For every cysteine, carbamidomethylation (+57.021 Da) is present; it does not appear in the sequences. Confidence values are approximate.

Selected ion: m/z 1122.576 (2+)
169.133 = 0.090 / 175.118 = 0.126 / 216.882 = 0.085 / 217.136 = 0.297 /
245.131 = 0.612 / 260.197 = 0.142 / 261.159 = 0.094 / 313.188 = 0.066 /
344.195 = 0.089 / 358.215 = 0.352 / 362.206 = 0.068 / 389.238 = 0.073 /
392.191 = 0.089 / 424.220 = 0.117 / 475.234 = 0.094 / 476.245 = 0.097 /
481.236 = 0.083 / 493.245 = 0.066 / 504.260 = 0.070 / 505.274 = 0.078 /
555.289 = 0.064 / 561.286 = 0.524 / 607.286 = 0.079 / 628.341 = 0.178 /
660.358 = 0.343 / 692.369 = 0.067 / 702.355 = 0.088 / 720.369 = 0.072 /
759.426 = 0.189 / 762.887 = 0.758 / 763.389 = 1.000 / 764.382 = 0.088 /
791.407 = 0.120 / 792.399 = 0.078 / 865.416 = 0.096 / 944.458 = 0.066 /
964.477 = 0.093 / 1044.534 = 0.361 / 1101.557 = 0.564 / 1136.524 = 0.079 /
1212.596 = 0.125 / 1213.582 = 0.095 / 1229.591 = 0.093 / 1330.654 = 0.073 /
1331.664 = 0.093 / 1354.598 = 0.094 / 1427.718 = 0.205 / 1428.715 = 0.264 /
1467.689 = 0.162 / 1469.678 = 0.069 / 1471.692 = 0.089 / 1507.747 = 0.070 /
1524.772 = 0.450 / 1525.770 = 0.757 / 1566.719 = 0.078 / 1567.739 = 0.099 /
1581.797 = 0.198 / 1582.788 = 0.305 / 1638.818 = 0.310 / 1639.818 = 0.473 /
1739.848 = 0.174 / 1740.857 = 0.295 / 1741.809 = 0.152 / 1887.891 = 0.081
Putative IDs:
1. IMLFTGGPPTQGPGMVVGDELK, probability 0.99
Modifications: none; Theoretical neutral mass: 2243.1330 Da; Explained intensity: 81%; Bonds covered: 16 of 21; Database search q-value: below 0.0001; Observed mass: 2243.137 Da
Labelled peaks: 260.197 = y2 | 389.238 = y3 | 504.260 = y4 | 561.286 = y5 | 660.358 = y6 | 759.426 = y7 | 1044.534 = y10 | 1101.557 = y11 | 1330.654 = y13 | 1427.718 = y14 | 1524.772 = y15 | 762.887 = y15++ | 1581.797 = y16 | 791.407 = y16++ | 1638.818 = y17 | 1739.848 = y18 | 245.131 = b2 | 358.215 = b3 | 720.369 = b7 | 1740.857 = b18 | 1212.596 = y12-NH3 | 1507.747 = y15-NH3 | 702.355 = b7-H2O | 1467.689 = b15-H2O | 1567.739 = b16-NH3 | 217.136 = a2 | 261.159 = LF internal | 344.195 = LFT-H2O internal | 362.206 = LFT internal | 424.220 = PPTQ internal | 481.236 = PPTQG internal | 493.245 = MLFT internal | 763.389 = y15++ M+1 | 1331.664 = y13 M+1 | 1428.715 = y14 M+1 | 1525.770 = y15 M+1 | 1582.788 = y16 M+1 | 1639.818 = y17 M+1

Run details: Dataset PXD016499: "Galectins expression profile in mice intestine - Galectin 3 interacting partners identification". The sample comes from Mus musculus. enzyme=trypsin. Precursors were fragmented using HCD.